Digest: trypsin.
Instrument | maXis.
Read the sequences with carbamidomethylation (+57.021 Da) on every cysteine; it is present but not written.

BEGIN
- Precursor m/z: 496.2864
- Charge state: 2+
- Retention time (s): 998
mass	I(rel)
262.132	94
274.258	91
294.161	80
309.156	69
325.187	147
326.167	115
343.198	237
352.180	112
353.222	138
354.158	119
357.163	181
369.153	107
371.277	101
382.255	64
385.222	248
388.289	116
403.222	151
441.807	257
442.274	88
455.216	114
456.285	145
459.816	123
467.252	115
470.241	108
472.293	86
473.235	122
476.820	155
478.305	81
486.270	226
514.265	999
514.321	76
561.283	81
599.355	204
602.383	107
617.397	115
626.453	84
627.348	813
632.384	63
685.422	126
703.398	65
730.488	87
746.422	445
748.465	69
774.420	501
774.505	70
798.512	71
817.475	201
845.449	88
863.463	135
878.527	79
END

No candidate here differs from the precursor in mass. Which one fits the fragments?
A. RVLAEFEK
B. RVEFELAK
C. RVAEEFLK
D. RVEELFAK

(D)

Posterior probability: 99%
Explained peaks: y4 (478.305); b3 (385.222); b4 (514.265); b5 (627.348); b6 (774.420); b7 (845.449); a4 (486.270); a5 (599.355); a6 (746.422)